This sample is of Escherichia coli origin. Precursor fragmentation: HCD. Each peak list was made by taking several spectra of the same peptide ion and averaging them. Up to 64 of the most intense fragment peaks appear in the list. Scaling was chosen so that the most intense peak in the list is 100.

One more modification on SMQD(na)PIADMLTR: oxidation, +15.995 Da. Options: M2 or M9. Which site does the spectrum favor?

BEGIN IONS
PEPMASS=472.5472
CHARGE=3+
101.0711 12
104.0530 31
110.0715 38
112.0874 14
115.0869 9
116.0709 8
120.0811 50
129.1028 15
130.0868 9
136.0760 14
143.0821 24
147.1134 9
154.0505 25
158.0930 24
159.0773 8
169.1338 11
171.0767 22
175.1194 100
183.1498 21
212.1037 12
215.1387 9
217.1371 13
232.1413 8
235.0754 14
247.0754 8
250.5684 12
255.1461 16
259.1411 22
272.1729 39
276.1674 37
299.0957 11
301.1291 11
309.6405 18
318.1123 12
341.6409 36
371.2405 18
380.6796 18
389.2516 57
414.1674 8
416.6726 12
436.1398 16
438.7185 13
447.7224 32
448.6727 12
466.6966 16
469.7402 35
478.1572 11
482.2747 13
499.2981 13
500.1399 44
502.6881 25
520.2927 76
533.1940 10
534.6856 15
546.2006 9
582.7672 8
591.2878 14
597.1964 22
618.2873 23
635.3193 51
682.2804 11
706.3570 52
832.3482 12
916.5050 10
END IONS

Assigned site M2: SM(ox)QD(na)PIADMLTR. The evidence from y4+ at 520.2927, y5+ at 635.3193 and y6+ at 706.3570 fits M2 and not M9.

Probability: 99%
Ion assignments: 101.0711: immonium Q, 104.0530: immonium M, 112.0874: immonium R-NH3, 158.0930: y1-NH3+, 171.0767: b2-CH4SO+, 175.1194: y1+, 215.1387: internal LT, 235.0754: b2+, 247.0754: internal DM, 259.1411: y2-NH3+, 276.1674: y2+, 318.1123: internal ADM, 371.2405: y3-H2O+, 389.2516: y3+, 436.1398: b4-CH4SO+, 500.1399: b4+, 520.2927: y4+, 533.1940: b5-CH4SO+, 582.7672: y10-NH3++, 591.2878: y10++, 597.1964: b5+, 618.2873: y5-NH3+, 635.3193: y5+, 706.3570: y6+, 832.3482: b8-CH4SO+